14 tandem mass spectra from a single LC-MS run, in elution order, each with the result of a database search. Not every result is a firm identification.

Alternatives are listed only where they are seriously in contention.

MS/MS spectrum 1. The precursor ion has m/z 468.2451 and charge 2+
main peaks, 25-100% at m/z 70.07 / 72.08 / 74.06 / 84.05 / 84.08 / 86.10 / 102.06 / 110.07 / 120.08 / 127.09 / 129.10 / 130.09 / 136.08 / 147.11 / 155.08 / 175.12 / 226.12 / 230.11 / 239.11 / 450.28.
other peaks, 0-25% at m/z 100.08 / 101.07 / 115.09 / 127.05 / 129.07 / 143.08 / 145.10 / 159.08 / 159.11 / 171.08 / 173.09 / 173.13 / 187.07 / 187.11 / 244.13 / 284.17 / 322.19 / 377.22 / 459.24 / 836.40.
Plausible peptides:
1) QSTEITTR, 50%
Measured neutral mass: 934.476 Da
Marked peaks: 175.12 [y1 +R] | 377.22 [y3 +TT] | 101.07 [a1] | 459.24 [p-H2O++] | 74.06 [immonium T] | 84.05 [immonium E-H2O] | 86.10 [immonium L/I] | 102.06 [immonium E]

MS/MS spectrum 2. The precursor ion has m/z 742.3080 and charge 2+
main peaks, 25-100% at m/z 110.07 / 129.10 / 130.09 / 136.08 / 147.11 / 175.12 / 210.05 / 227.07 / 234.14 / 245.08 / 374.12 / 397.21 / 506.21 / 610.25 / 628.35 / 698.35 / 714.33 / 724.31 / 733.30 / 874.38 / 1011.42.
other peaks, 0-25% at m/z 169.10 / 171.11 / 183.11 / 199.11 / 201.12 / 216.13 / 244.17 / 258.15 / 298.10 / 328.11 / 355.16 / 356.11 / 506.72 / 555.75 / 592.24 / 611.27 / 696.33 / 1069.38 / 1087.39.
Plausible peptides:
1) EDEVHC[+57.0215]TSEYSK, 99%
From protein: Laminin subunit alpha lam-3 (lam-3, G5ECE3)
Measured neutral mass: 1482.601 Da
Marked peaks: 147.11 [y1 +K] | 234.14 [y2 +S] | 397.21 [y3 +Y] | 714.33 [y6 +TSE] | 1011.42 [y8 +HC[+57.0215]] | 506.21 [y8++] | 555.75 [y9++ +V] | 245.08 [b2 +ED] | 374.12 [b3 +E] | 610.25 [b5 +VH] | 129.10 [y1-H2O] | 130.09 [y1-NH3] | 216.13 [y2-H2O] | 611.27 [y10-H2O++] | 227.07 [b2-H2O] | 356.11 [b3-H2O] | 592.24 [b5-H2O] | 1069.38 [b9-H2O] | 733.30 [p-H2O++] | 298.10 [int HC[+57.0215]] | 110.07 [immonium H] | 136.08 [immonium Y]

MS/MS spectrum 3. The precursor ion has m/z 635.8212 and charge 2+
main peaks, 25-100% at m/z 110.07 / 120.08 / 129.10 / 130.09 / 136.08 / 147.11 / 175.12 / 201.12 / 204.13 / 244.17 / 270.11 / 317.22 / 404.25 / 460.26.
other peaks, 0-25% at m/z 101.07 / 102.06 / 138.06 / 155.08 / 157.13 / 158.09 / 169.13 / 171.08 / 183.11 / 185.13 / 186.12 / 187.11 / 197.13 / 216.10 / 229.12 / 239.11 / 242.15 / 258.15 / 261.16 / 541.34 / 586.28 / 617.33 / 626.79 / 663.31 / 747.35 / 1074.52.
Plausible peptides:
1) VPNNVQMQGAGR, 90%
From protein: Calponin-homology (CH) domain-containing protein (fln-2, D0VWL6)
Measured neutral mass: 1269.628 Da
Marked peaks: 175.12 [y1 +R] | 747.35 [y7] | 1074.52 [y10 +NNV] | 586.28 [y11++ +P] | 197.13 [b2 +VP] | 158.09 [y1-NH3] | 169.13 [a2] | 101.07 [immonium Q]

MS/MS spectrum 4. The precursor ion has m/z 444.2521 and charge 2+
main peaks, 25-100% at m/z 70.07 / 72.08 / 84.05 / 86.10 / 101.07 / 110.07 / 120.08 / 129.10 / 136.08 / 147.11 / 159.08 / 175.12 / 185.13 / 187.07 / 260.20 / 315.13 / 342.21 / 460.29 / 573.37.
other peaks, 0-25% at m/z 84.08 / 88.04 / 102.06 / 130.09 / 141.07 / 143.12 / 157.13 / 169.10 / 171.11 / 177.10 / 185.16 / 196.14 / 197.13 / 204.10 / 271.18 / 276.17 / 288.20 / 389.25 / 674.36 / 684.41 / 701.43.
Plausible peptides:
1) DAQIATLR, 99%
From protein: Intermediate filament protein ifc-2 (ifc-2, Q21067)
Measured neutral mass: 886.490 Da
Marked peaks: 175.12 [y1 +R] | 288.20 [y2 +L] | 389.25 [y3 +T] | 460.29 [y4 +A] | 573.37 [y5 +I] | 701.43 [y6 +Q] | 187.07 [b2 +DA] | 315.13 [b3 +Q] | 271.18 [y2-NH3] | 684.41 [y6-NH3] | 342.21 [y6-H2O++] | 88.04 [a1] | 159.08 [a2] | 157.13 [int IA-CO] | 185.13 [int IA] | 84.05 [immonium Q-NH3] | 86.10 [immonium L/I] | 101.07 [immonium Q]

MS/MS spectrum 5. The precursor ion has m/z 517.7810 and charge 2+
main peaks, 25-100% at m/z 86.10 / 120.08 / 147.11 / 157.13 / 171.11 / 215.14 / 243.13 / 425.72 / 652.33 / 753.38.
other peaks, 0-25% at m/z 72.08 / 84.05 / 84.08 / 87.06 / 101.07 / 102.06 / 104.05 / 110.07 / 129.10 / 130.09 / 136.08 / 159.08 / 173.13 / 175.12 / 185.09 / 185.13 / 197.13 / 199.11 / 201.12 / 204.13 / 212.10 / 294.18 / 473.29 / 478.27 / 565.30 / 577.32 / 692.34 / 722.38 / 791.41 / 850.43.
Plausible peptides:
1) ALPTSSPSFK, 99%
From protein: Malate dehydrogenase (CELE_VF13D12L.3, G5EDW8)
Measured neutral mass: 1033.547 Da
Marked peaks: 147.11 [y1 +K] | 294.18 [y2 +F] | 478.27 [y4 +PS] | 565.30 [y5 +S] | 652.33 [y6 +S] | 753.38 [y7 +T] | 850.43 [y8 +P] | 425.72 [y8++] | 185.13 [b2 +AL] | 129.10 [y1-H2O] | 130.09 [y1-NH3] | 157.13 [a2] | 171.11 [int PT-CO] | 185.09 [int SP] | 199.11 [int PT] | 84.08 [immonium K-NH3] | 86.10 [immonium L/I] | 120.08 [immonium F]

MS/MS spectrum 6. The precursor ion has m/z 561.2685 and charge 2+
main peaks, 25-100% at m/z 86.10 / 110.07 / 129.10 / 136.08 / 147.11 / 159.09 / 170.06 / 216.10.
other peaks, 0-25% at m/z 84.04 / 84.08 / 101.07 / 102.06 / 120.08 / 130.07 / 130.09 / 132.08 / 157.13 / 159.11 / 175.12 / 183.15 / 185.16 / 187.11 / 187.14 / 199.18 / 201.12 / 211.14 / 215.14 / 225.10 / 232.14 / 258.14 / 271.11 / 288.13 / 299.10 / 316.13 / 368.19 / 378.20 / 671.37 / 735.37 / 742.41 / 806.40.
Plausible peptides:
1) WEAPM[+15.9949]ISGSK, 90%
From protein: Neuroglian (sax-7, Q53U87)
Measured neutral mass: 1120.522 Da
Marked peaks: 147.11 [y1 +K] | 378.20 [y4 +SGS] | 735.37 [y7 +PM[+15.9949]I] | 368.19 [y7++] | 806.40 [y8 +A] | 316.13 [b2 +WE] | 129.10 [y1-H2O] | 130.09 [y1-NH3] | 671.37 [y7-CH4SO] | 742.41 [y8-CH4SO] | 288.13 [a2] | 258.14 [int ISG] | 84.04 [immonium E-H2O] | 84.08 [immonium K-NH3] | 86.10 [immonium L/I] | 102.06 [immonium E] | 159.09 [immonium W]

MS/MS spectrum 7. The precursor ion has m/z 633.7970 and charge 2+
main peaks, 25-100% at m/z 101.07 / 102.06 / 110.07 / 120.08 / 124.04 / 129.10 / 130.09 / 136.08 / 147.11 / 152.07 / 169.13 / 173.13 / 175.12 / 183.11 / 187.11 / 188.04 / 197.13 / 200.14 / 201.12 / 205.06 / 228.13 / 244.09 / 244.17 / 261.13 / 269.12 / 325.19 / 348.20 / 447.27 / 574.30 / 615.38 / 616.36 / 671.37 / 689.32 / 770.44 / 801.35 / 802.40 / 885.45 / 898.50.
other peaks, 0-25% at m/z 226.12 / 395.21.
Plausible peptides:
1) GM[+15.9949]IM[+15.9949]IDGDNIR, 90%
From protein: ABC-type xenobiotic transporter (pgp-2, A0A0K3AQN5)
Measured neutral mass: 1265.579 Da
Marked peaks: 175.12 [y1 +R] | 574.30 [y5] | 689.32 [y6 +D] | 802.40 [y7 +I] | 205.06 [b2 +GM[+15.9949]] | 885.45 [y8-CH4SO]

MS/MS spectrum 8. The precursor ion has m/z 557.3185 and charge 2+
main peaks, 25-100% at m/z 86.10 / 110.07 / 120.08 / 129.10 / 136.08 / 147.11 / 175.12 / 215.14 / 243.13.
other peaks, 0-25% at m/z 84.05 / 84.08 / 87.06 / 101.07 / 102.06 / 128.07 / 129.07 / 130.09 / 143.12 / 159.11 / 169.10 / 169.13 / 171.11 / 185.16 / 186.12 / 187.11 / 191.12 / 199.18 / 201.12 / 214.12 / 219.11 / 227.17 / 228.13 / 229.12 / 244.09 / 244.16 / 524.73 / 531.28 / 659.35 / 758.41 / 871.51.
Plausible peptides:
1) LEIVQEVQR, 99%
From protein: Cation transporting ATPase (catp-1, G5EBE7)
Measured neutral mass: 1112.622 Da
Marked peaks: 175.12 [y1 +R] | 531.28 [y4 +EVQ] | 659.35 [y5 +Q] | 758.41 [y6 +V] | 871.51 [y7 +I] | 243.13 [b2 +LE] | 215.14 [a2] | 84.05 [immonium E-H2O] | 86.10 [immonium L/I] | 101.07 [immonium Q] | 102.06 [immonium E]

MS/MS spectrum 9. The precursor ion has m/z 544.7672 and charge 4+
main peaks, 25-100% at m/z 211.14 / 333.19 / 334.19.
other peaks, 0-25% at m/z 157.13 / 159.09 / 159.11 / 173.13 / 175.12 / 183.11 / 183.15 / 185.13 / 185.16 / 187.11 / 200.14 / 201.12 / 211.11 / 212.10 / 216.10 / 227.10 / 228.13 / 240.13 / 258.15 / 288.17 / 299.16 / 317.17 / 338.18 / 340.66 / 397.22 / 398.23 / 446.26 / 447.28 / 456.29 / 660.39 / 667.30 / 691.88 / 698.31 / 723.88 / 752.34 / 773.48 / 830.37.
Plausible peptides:
1) LNPNEHVDNLNHAFDVAEK, 60%
Measured neutral mass: 2175.040 Da
Marked peaks: 446.26 [y4] | 228.13 [b2 +LN] | 258.15 [y2-H2O] | 211.11 [b2-NH3] | 200.14 [a2]

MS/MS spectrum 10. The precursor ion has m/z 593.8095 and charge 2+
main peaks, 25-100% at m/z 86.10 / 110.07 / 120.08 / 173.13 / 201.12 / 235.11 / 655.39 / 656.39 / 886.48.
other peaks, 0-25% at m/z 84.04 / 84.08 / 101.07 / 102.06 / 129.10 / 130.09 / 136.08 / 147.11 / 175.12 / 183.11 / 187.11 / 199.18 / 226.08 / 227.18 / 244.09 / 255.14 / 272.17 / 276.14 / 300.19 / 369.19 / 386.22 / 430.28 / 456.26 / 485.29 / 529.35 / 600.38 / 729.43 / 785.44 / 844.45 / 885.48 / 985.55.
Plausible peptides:
1) ENVDEAVAALR, 99%
From protein: DeHydrogenases, Short chain (dhs-13, O16619)
Measured neutral mass: 1185.604 Da
Marked peaks: 175.12 [y1 +R] | 430.28 [y4 +AAL] | 529.35 [y5 +V] | 600.38 [y6 +A] | 729.43 [y7 +E] | 844.45 [y8 +D] | 244.09 [b2 +EN] | 226.08 [b2-H2O] | 102.06 [a1] | 84.04 [immonium E-H2O] | 86.10 [immonium L/I]
Likely interfering peptide: SLVTEGLVNPR/2 at m/z 592.84, with 201.12 [b2] | 272.17 [y2] | 300.19 [b3] | 386.22 [y3] | 485.29 [y4] | 655.39 [y6] | 885.48 [y8]

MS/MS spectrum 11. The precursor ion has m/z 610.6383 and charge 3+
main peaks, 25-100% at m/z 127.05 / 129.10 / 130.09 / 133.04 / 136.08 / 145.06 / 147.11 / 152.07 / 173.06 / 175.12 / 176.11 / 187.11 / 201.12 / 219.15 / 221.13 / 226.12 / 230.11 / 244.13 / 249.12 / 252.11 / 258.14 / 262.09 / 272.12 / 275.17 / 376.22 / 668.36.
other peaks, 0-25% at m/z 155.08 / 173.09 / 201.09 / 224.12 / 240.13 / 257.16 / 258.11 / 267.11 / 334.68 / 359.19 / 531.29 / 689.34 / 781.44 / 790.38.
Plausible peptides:
1) QNM[+15.9949]PYTQAVIHEVQR, 90%
From protein: CYtochrome P450 family (cyp-14a5, Q27531)
Measured neutral mass: 1828.893 Da
Marked peaks: 175.12 [y1 +R] | 531.29 [y4 +EVQ] | 668.36 [y5 +H] | 334.68 [y5++] | 781.44 [y6 +I] | 136.08 [immonium Y]

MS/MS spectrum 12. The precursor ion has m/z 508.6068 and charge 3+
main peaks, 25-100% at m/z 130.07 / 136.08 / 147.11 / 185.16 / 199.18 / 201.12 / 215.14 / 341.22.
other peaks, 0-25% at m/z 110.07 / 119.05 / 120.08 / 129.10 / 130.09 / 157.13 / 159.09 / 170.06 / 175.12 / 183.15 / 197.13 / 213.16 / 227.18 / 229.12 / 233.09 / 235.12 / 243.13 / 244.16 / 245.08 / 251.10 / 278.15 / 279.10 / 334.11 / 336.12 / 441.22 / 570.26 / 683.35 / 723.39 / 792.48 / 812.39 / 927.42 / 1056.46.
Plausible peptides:
1) VIADM[+15.9949]WPHQGILK, 90%
From protein: ABC transporter domain-containing protein (pmp-5, H2L034)
Measured neutral mass: 1522.799 Da
Marked peaks: 147.11 [y1 +K] | 792.48 [y7] | 213.16 [b2 +VI] | 129.10 [y1-H2O] | 130.09 [y1-NH3] | 185.16 [a2] | 110.07 [immonium H] | 159.09 [immonium W]
Likely interfering peptide: IIEIEDELEHER/3 at m/z 508.92, with 175.12 [y1] | 227.18 [b2] | 441.22 [y3] | 570.26 [y4] | 683.35 [y5] | 812.39 [y6] | 927.42 [y7] | 1056.46 [y8]

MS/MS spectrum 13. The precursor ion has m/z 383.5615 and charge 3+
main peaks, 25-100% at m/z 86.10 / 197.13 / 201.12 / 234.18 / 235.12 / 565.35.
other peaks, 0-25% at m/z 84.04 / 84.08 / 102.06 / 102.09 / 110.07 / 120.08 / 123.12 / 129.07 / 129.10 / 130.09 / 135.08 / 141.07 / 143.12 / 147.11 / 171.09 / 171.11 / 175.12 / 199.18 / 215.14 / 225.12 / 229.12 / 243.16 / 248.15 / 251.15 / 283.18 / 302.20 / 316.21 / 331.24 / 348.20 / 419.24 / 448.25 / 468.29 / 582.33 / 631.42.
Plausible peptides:
1) ELDIIPHIAK, 90%
From protein: asparaginase (C27A7.5, Q9U3P0)
Measured neutral mass: 1147.663 Da
Marked peaks: 147.11 [y1 +K] | 331.24 [y3 +IA] | 468.29 [y4 +H] | 565.35 [y5 +P] | 283.18 [y5++] | 129.10 [y1-H2O] | 130.09 [y1-NH3] | 201.12 [y2-NH3] | 225.12 [b2-H2O] | 102.06 [a1] | 215.14 [a2] | 229.12 [int LD] | 235.12 [int PH] | 251.15 [int HI] | 348.20 [int IPH] | 419.24 [int PHIA] | 84.04 [immonium E-H2O] | 84.08 [immonium K-NH3] | 86.10 [immonium L/I] | 110.07 [immonium H]

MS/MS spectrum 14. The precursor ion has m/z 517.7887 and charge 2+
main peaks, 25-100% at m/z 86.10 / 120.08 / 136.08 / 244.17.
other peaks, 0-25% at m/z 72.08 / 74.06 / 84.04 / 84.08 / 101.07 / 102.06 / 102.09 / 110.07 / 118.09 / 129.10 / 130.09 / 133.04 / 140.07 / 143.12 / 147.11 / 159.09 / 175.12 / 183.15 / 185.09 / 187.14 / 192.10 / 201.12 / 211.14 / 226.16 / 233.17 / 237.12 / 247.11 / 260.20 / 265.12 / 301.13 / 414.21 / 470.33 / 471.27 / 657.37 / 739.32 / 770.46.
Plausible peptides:
1) YTIWNLPK, 98%
From protein: Uncharacterized protein F42A8.1 (F42A8.1, Q09321)
Measured neutral mass: 1033.563 Da
Marked peaks: 147.11 [y1 +K] | 244.17 [y2 +P] | 657.37 [y5 +WNL] | 770.46 [y6 +I] | 265.12 [b2 +YT] | 129.10 [y1-H2O] | 130.09 [y1-NH3] | 226.16 [y2-H2O] | 247.11 [b2-H2O] | 237.12 [a2] | 183.15 [int LP-CO] | 211.14 [int LP] | 301.13 [int WN] | 414.21 [int IWN] | 74.06 [immonium T] | 84.08 [immonium K-NH3] | 86.10 [immonium L/I] | 136.08 [immonium Y] | 159.09 [immonium W]

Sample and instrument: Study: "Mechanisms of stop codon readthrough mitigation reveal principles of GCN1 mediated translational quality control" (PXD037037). The study covers Caenorhabditis elegans and Homo sapiens. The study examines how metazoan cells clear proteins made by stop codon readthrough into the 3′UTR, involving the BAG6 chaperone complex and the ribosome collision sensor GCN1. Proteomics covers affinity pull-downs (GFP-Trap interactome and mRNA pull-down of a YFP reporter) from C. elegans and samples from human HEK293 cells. Worm lysates were used for GFP-Trap or UV-crosslinked biotinylated-probe mRNA pull-down. Bound proteins were digested on-bead with the iST kit (trypsin) and measured label-free on a Q Exactive HF. The proteins had been digested by trypsin. Recorded with HCD fragmentation (instrument: Q Exactive HF).